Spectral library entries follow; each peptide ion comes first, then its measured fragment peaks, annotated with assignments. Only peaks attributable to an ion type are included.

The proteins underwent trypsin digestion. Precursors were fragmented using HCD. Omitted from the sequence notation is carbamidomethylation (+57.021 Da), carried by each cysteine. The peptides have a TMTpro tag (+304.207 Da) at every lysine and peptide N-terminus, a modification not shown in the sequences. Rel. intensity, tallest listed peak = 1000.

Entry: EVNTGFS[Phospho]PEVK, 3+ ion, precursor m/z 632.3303
120.080|132 imm F
199.106|65 internal PE-CO
227.101|129 internal PE
305.212|107 tag ion
388.744|194 y4++
423.253|141 y5-H3PO4++
434.254|153 b1+
451.317|1000 y1+
496.788|151 y6-H3PO4++
533.322|186 b2+
550.385|534 y2+
599.669|250 parent-H3PO4+++
647.364|252 b3+
661.417|90 y3-H2O+
679.427|305 y3+
720.416|55 a4+
730.402|47 b4-H2O+
748.412|206 b4+
776.479|142 y4+
787.421|54 b5-H2O+
805.432|411 b5+
845.498|41 y5-H3PO4+
924.506|69 a6+
952.499|97 b6+
992.567|54 y6-H3PO4+
1021.520|294 b7-H3PO4+
Estimated confidence: confident, 99%